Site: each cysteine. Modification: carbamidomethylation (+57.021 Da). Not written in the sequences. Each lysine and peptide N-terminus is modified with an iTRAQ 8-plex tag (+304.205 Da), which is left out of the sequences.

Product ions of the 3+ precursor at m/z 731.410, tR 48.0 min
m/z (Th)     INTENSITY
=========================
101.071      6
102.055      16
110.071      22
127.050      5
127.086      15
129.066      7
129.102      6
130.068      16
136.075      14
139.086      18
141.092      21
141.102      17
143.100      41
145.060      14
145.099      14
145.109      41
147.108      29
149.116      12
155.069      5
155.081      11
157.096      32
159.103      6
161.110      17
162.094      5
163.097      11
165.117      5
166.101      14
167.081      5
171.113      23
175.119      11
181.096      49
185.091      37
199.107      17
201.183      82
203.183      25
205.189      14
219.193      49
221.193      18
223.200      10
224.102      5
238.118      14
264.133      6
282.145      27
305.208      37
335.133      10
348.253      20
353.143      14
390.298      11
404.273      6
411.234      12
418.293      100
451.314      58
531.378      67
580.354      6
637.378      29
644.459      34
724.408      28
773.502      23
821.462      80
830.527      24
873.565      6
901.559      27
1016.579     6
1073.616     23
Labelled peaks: 451.314 y1; 580.354 y2; 637.378 y3; 724.408 y4; 821.462 y5; 411.234 y5 2+; 418.293 b1; 531.378 b2; 644.459 b3; 773.502 b4; 830.527 b5; 901.559 b6; 390.298 a1; 873.565 a6; 102.055 immonium E; 305.208 cleaved tag
Best match: LILEGANGPTTPSGEK
Certainty: 90%
PTMs: only the fixed ones | Bonds covered: 11 of 15 | Protein match: Glutamate dehydrogenase (bb8, Q9VCN3)

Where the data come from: The sample was obtained from Drosophila melanogaster. Male reproductive systems (testis, accessory gland, ejaculatory duct and bulb) dissected; proteins extracted, digested, iTRAQ-labelled, phosphopeptides enriched with TiO2; LC-MS/MS on Q Exactive HF. Recorded for this sample: material: male reproductive system (testis, accessory gland, ejaculatory duct, ejaculatory bulb); extract: TiO2 phosphopeptide enrichment; mixed conditions: Wolbachia wMel-infected and uninfected males, 3 replicates each. Proteins were cut into peptides with trypsin. MS instrument: Q Exactive HF | fragmentation: HCD.